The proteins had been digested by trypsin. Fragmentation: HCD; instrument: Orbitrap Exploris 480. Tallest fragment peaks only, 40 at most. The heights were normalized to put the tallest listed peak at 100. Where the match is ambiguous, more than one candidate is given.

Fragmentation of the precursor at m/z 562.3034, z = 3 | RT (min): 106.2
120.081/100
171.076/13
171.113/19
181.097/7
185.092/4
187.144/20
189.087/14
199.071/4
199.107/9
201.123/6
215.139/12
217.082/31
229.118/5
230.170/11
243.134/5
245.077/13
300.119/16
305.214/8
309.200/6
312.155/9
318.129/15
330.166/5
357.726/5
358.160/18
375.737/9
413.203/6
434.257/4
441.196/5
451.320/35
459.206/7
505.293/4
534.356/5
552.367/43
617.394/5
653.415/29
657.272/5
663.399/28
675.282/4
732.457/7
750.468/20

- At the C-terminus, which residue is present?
  Lysine, K.

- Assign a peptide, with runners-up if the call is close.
  * TDTLEDLFPTTK[TMTpro] - secure

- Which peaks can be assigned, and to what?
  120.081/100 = F immonium
171.076/13 = ?
171.113/19 = internal-PT-CO
181.097/7 = internal-PT-H2O
185.092/4 = ?
187.144/20 = internal-TL-CO
189.087/14 = a2
199.071/4 = b2-H2O
199.107/9 = internal-PT
201.123/6 = internal-DL-CO
215.139/12 = internal-TL
217.082/31 = b2
229.118/5 = internal-DL
230.170/11 = ?
243.134/5 = internal-LE
245.077/13 = internal-ED
300.119/16 = b3-H2O
305.214/8 = tag ion
309.200/6 = ?
312.155/9 = internal-DTL-H2O
318.129/15 = b3
330.166/5 = internal-DTL
357.726/5 = ?
358.160/18 = internal-LED
375.737/9 = y4++
413.203/6 = b4-H2O
434.257/4 = ?
441.196/5 = ?
451.320/35 = y1
459.206/7 = internal-DTLE
505.293/4 = ?
534.356/5 = y2-H2O
552.367/43 = y2
617.394/5 = ?
653.415/29 = y3
657.272/5 = b6-H2O
663.399/28 = ?
675.282/4 = b6
732.457/7 = y4-H2O
750.468/20 = y4